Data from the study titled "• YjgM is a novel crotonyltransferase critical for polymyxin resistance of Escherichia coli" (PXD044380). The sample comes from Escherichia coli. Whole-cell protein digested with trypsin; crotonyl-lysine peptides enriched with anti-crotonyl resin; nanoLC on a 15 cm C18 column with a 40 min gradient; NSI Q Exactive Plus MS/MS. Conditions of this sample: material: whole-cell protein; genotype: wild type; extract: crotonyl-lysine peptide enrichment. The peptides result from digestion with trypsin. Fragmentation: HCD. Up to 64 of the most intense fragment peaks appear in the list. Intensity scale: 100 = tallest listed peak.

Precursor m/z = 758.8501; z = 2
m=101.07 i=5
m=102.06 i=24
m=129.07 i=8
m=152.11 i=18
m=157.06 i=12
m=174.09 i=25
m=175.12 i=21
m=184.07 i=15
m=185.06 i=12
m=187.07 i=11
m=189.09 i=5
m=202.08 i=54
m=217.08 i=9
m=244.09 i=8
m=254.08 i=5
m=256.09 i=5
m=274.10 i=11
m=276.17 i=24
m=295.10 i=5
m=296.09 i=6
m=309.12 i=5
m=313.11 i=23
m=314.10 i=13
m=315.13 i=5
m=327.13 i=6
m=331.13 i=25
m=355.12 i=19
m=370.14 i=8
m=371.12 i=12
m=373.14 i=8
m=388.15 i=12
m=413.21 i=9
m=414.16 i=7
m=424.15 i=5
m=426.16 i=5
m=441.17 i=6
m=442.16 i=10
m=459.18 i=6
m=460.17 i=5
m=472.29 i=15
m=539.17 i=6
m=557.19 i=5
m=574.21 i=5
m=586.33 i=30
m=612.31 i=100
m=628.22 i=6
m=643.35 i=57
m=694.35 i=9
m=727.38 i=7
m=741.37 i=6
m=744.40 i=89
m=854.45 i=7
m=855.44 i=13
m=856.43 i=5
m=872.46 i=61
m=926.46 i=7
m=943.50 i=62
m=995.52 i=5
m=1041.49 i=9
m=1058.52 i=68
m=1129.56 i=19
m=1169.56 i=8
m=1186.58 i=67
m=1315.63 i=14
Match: NSEGADAQTGNK[+68.0262]TR
Estimated confidence: very likely, 90%
Molecular formula: C59H97N21O26; Calculated mass: 1515.6914 Da; Error: -3.8 ppm; Share of listed intensity explained: 79%; Bond coverage: 12 of 13; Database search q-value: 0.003; From protein: Outer membrane porin F (ompF, P02931); Location: 91-104; Protein's organism: Escherichia coli; Neutral mass: 1515.686 Da
Explained peaks: 101.07 -> Imm-Q; 102.06 -> Imm-E; 129.07 -> internal-GA; 174.09 -> a2; 175.12 -> y1; 184.07 -> b2-H2O; 185.06 -> b2-NH3; 187.07 -> internal-EG; 189.09 -> internal-SE-CO; 202.08 -> b2; 217.08 -> internal-SE; 244.09 -> internal-GAD; 256.09 -> internal-SEG-H2O; 274.10 -> internal-SEG; 276.17 -> y2; 313.11 -> b3-H2O; 314.10 -> b3-NH3; 315.13 -> internal-DAQ; 331.13 -> b3; 370.14 -> b4-H2O; 371.12 -> b4-NH3; 373.14 -> internal-EGAD; 388.15 -> b4; 441.17 -> b5-H2O; 442.16 -> b5-NH3; 459.18 -> b5; 472.29 -> y3; 557.19 -> b6-NH3; 574.21 -> b6; 586.33 -> y4; 628.22 -> b7-NH3; 643.35 -> y5; 727.38 -> y6-NH3; 744.40 -> y6; 854.45 -> y7-H2O; 855.44 -> y7-NH3; 872.46 -> y7; 926.46 -> y8-NH3; 943.50 -> y8; 1041.49 -> y9-NH3; 1058.52 -> y9; 1129.56 -> y10; 1169.56 -> y11-NH3; 1186.58 -> y11; 1315.63 -> y12